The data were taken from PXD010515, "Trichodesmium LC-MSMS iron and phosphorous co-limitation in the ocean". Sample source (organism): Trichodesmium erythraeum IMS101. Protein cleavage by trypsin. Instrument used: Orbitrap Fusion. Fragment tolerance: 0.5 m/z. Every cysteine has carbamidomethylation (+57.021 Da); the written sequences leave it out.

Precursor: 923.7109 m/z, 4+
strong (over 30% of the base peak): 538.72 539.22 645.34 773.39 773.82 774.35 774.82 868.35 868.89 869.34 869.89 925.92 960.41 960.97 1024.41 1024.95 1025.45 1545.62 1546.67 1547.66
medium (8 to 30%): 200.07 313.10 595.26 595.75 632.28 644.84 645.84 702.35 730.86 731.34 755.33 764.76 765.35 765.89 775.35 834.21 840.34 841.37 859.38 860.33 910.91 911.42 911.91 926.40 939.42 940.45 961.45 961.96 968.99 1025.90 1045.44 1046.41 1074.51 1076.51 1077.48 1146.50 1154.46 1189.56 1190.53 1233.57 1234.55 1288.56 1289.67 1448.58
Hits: {"GRPTVEAEVHLVN[+0.9840]GSMGLAQVPSGASTGSFEAHELR": "probable"}
Modifications: deamidation on N13 | Elemental formula: C157H251N47O54S | Calculated monoisotopic mass: 3690.8060 Da | Share of listed intensity explained: 41% | Cleavages seen: 17 of 35 | Protein: Enolase (eno, Q110V4) | Observed mass: 3690.814 Da | Residues the ladder does not order: G1-E8, M16-G17, L18-A19, S23-A25, G28-E31, A32-R36
Assigned peaks: 313.10 -> y5^2, 538.72 -> b10^2, 595.26 -> b11^2, 645.34 -> b12^2, 702.35 -> b13^2, 730.86 -> b14^2, 773.39 -> y15^2, 774.35 -> b15^2, 840.34 -> b8, 868.89 -> b17^2, 911.42 -> a9, 939.42 -> b9, 940.45 -> b9+i, 960.41 -> b19^2, 1024.95 -> b20^2, 1045.44 -> y9, 1074.51 -> b21^2, 1076.51 -> b10, 1146.50 -> y10, 1189.56 -> b11, 1233.57 -> y11, 1234.55 -> y11+i, 1288.56 -> b12, 1448.58 -> y14, 1545.62 -> y15